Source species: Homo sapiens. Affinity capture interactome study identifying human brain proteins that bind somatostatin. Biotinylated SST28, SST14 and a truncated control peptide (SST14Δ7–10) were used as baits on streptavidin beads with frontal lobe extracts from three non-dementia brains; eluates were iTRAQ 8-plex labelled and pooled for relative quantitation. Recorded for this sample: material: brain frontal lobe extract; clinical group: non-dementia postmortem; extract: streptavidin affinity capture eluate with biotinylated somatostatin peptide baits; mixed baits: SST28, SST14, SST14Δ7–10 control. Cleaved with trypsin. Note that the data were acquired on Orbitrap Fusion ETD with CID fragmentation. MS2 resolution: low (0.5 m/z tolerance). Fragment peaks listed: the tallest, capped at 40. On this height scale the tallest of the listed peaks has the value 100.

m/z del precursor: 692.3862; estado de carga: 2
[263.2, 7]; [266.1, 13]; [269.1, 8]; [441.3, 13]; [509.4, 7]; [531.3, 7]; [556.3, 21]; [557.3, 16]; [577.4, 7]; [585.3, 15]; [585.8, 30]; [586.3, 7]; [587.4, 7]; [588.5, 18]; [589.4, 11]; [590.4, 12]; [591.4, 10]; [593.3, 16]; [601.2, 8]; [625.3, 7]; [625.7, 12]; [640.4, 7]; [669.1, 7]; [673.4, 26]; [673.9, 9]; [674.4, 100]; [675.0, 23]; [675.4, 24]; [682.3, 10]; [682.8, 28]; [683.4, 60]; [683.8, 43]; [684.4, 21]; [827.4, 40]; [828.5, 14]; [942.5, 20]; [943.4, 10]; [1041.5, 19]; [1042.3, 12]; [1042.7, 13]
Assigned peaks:
585.8 → y(9)++
441.3 → b(5)+
585.3 → b(7)+ +GS
683.4 → precursor-H2O++
Likeliest peptide: VNVGAGSHPNK[+304.2054] (confidence 25%)
Measured neutral mass: 1382.758 Da